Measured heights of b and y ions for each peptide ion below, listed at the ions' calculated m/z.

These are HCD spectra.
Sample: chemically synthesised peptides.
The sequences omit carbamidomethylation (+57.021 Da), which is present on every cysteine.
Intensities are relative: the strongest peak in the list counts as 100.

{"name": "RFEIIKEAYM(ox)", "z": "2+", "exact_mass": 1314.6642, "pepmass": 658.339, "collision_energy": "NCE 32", "mz_array": [166.0532, 329.1166, 400.1537, 433.2194, 458.7662, 494.2847, 546.3035, 575.8164, 657.2913, 659.3875, 787.4825, 916.5251, 987.5622, 1150.6255], "intensity_array": [100.0, 60.0, 10.0, 17.0, 17.0, 37.0, 22.0, 17.0, 10.0, 79.0, 38.0, 41.0, 32.0, 14.0], "annotation": ["y1", "y2", "y3", "b3", "b7^2", "b8^2", "b4", "b9^2", "y5", "b5", "b6", "b7", "b8", "b9"]}

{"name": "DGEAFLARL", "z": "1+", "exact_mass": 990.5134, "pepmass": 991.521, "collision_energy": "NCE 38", "mz_array": [173.0557, 288.2030, 302.0983, 359.2401, 373.1354, 472.3242, 520.2038, 633.2878, 690.4297, 704.3250, 860.4261, 876.4938], "intensity_array": [23.0, 11.0, 100.0, 13.0, 98.0, 8.0, 32.0, 11.0, 30.0, 5.0, 10.0, 75.0], "annotation": ["b2", "y2", "b3", "y3", "b4", "y4", "b5", "b6", "y6", "b7", "b8", "y8"]}

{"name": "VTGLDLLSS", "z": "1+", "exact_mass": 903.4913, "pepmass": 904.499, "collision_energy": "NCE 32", "mz_array": [193.0819, 201.1234, 258.1448, 306.1660, 371.2289, 419.2500, 486.2558, 599.3399, 712.4240, 799.4560], "intensity_array": [8.0, 75.0, 20.0, 4.0, 43.0, 4.0, 98.0, 100.0, 30.0, 6.0], "annotation": ["y2", "b2", "b3", "y3", "b4", "y4", "b5", "b6", "b7", "b8"]}

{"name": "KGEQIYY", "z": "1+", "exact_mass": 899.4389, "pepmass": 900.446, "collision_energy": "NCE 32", "mz_array": [182.0812, 186.1237, 315.1663, 345.1445, 443.2249, 458.2286, 556.3090, 586.2871, 719.3723], "intensity_array": [3.0, 9.0, 26.0, 16.0, 42.0, 1.0, 100.0, 4.0, 51.0], "annotation": ["y1", "b2", "b3", "y2", "b4", "y3", "b5", "y4", "b6"]}

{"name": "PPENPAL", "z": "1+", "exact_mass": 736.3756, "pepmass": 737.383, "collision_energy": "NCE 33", "mz_array": [195.1128, 203.1390, 300.1918, 324.1554, 414.2347, 438.1983, 535.2511, 606.2882, 640.3301], "intensity_array": [14.0, 2.0, 38.0, 26.0, 19.0, 100.0, 12.0, 23.0, 35.0], "annotation": ["b2", "y2", "y3", "b3", "y4", "b4", "b5", "b6", "y6"]}

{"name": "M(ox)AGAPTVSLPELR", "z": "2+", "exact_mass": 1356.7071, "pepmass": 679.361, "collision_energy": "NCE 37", "mz_array": [175.1190, 219.0798, 276.1013, 288.2030, 347.1384, 506.2953, 514.2984, 627.3824, 714.4145, 813.4828, 914.5306, 1011.5833, 1082.6205, 1139.6418, 1210.6790], "intensity_array": [10.0, 78.0, 43.0, 18.0, 11.0, 3.0, 19.0, 6.0, 24.0, 13.0, 12.0, 100.0, 7.0, 16.0, 4.0], "annotation": ["y1", "b2", "b3", "y2", "b4", "y9^2", "y4", "y5", "y6", "y7", "y8", "y9", "y10", "y11", "y12"]}

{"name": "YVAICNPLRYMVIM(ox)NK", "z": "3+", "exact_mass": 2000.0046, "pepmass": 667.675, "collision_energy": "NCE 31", "mz_array": [147.1128, 261.1557, 263.1390, 334.1761, 408.1911, 521.2752, 620.3436, 640.8463, 697.8678, 751.3841, 777.8831, 834.4251, 869.9437, 870.9354, 914.4474, 919.4779, 1280.6853], "intensity_array": [15.6, 28.9, 73.3, 31.1, 28.9, 17.8, 8.9, 13.3, 13.3, 2.2, 40.0, 24.4, 100.0, 48.9, 2.2, 11.1, 2.2], "annotation": ["y1", "y2", "b2", "b3", "y3", "y4", "y5", "y10^2", "y11^2", "y6", "y12^2", "y13^2", "y14^2", "b14^2", "y7", "y15^2", "y10"]}

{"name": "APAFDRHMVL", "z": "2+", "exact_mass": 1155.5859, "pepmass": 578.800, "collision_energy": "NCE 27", "mz_array": [132.1019, 169.0972, 231.1703, 240.1343, 398.1985, 463.7187, 494.7553, 502.2296, 513.2529, 543.2817, 655.3708, 658.3307, 770.3978, 795.3896, 917.4662, 926.4301, 988.5033, 1025.4985, 1085.5560], "intensity_array": [4.0, 27.0, 10.0, 11.0, 31.0, 90.0, 9.0, 6.0, 92.0, 100.0, 8.0, 4.0, 17.0, 32.0, 33.0, 24.0, 61.0, 5.0, 7.0], "annotation": ["y1", "b2", "y2", "b3", "b7^2", "b8^2", "y8^2", "b5", "b9^2", "y9^2", "y5", "b6", "y6", "b7", "y7", "b8", "y8", "b9", "y9"]}

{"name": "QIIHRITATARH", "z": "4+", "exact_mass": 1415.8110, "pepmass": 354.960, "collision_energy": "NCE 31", "mz_array": [156.0768, 192.1111, 242.1499, 242.6350, 309.1824, 312.1779, 328.6774, 354.8687, 383.2150, 392.5634, 421.2544, 463.2700, 484.2627, 531.7994, 553.3275, 555.2997, 588.3414, 631.3780, 656.3475, 769.4315], "intensity_array": [100.0, 2.0, 3.0, 8.0, 41.0, 11.0, 2.0, 52.0, 33.0, 13.0, 3.0, 54.0, 27.0, 39.0, 2.0, 14.0, 5.0, 3.0, 5.0, 2.0], "annotation": ["y1", "y3^2", "b2", "y4^2", "y8^3", "y2", "y6^2", "y9^3", "y3", "y10^3", "b11^3", "y8^2", "y4", "y9^2", "b10^2", "y5", "y10^2", "b11^2", "y6", "y7"]}

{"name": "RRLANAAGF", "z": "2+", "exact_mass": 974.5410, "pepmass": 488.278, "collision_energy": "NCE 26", "mz_array": [166.0863, 223.1077, 294.1448, 306.1904, 313.2095, 341.7090, 365.1819, 377.2275, 405.7383, 426.2935, 663.3461, 753.4478], "intensity_array": [47.0, 100.0, 16.0, 21.0, 14.0, 24.0, 7.0, 86.0, 65.0, 8.0, 9.0, 12.0], "annotation": ["y1", "y2", "y3", "b5^2", "b2", "b6^2", "y4", "b7^2", "b8^2", "b3", "y7", "b7"]}

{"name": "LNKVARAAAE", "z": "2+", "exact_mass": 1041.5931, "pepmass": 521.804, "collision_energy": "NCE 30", "mz_array": [148.0604, 219.0975, 228.1343, 356.2292, 408.2403, 412.7587, 448.2773, 455.2976, 465.2618, 517.2729, 588.3100, 687.3784, 815.4734, 824.5101, 895.5472, 929.5163], "intensity_array": [13.0, 13.0, 22.0, 8.0, 55.0, 9.0, 18.0, 20.0, 53.0, 6.0, 76.0, 100.0, 49.0, 7.0, 9.0, 8.0], "annotation": ["y1", "y2", "b2", "b3", "y8^2", "b8^2", "b9^2", "b4", "y9^2", "y5", "y6", "y7", "y8", "b8", "b9", "y9"]}

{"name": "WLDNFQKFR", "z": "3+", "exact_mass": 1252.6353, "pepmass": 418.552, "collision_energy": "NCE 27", "mz_array": [175.1190, 300.1707, 322.1874, 363.2083, 420.2298, 450.2823, 477.7432, 534.2853, 578.3409, 676.3090, 725.4093, 839.4523, 954.4792], "intensity_array": [8.0, 2.0, 21.0, 8.0, 31.0, 24.0, 54.0, 100.0, 20.0, 1.0, 10.0, 7.0, 5.0], "annotation": ["y1", "b2", "y2", "y5^2", "y6^2", "y3", "y7^2", "y8^2", "y4", "b5", "y5", "y6", "y7"]}

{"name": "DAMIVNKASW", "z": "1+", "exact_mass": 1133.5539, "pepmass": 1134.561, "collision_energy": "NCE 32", "mz_array": [187.0713, 292.1292, 318.1118, 431.1959, 491.2613, 530.2643, 605.3042, 644.3073, 704.3726, 843.4393, 930.4713], "intensity_array": [8.0, 3.0, 100.0, 75.0, 22.0, 22.0, 26.0, 4.0, 10.0, 43.0, 13.0], "annotation": ["b2", "y2", "b3", "b4", "y4", "b5", "y5", "b6", "y6", "b8", "b9"]}